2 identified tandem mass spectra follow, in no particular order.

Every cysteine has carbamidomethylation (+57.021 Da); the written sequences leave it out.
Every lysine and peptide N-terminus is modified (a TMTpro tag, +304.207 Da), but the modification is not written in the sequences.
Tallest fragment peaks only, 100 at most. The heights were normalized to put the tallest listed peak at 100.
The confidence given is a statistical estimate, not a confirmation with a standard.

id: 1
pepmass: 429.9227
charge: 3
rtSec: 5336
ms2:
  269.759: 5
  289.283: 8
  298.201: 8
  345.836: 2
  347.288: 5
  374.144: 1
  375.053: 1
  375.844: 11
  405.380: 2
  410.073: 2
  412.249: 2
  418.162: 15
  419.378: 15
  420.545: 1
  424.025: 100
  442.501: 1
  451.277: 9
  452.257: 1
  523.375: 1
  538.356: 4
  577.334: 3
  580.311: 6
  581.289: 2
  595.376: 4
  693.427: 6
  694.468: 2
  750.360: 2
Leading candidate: MGSLGSK
Est. probability: 0.90
Share of listed intensity explained: 10%
Backbone bonds with an ion: 3 of 6
From protein: ADP-ribosylation factor-like protein 14 (ARL14, Q8N4G2)
Organism: Homo sapiens
Residues the ladder does not order: M1-S3, S6-K7
Peak assignments:
ion	m/z
y3^2+	298.201
y2	538.356
b3	580.311
y3	595.376

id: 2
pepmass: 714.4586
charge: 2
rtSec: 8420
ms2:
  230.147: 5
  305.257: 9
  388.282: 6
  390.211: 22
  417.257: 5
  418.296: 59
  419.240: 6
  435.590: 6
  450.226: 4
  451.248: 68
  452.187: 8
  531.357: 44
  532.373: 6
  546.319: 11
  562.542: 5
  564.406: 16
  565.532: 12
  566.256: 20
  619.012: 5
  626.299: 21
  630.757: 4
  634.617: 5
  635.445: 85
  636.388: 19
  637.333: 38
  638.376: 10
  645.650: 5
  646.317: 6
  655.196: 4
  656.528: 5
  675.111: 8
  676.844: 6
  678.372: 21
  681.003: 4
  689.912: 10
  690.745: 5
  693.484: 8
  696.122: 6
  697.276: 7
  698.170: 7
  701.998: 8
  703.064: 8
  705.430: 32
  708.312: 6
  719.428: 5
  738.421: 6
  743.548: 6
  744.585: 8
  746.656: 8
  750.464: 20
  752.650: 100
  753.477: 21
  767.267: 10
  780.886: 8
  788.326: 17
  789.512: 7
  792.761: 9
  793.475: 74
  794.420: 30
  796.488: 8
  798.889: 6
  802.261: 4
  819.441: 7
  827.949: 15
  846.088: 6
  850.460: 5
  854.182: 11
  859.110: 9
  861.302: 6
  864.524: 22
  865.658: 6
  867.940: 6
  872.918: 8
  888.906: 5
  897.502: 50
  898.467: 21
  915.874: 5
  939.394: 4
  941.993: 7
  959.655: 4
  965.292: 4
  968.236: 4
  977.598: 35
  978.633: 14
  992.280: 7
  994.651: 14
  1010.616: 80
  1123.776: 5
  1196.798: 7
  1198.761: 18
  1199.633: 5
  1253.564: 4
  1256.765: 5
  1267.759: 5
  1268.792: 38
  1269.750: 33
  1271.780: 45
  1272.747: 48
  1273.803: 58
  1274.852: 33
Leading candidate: IIFDALK
Est. probability: 0.99
Share of listed intensity explained: 24%
Backbone bonds with an ion: 5 of 6
From protein: Microtubule-actin cross-linking factor 1, isoforms 6/7 (MACF1, O94854)
Organism: Homo sapiens
Residues the ladder does not order: I2-F3
Peak assignments:
ion	m/z
b1	418.296
y2	564.406
y3	635.445
y4	750.464
b4	793.475
b5	864.524
b6	977.598
y6	1010.616

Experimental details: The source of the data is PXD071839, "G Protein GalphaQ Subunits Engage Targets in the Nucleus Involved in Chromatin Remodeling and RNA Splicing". Sample from Homo sapiens. Experimental condition: strain: HEK293A; material: cells; extract: streptavidin pulldown of biotinylated proteins; multiplexed conditions: Galphaq(Q209L)-TurboID, Galphaq(wild type)-TurboID, TurboID-CaaX control. Proteolytic enzyme: trypsin. Instrument used: Orbitrap Fusion. Fragmentation used: CID.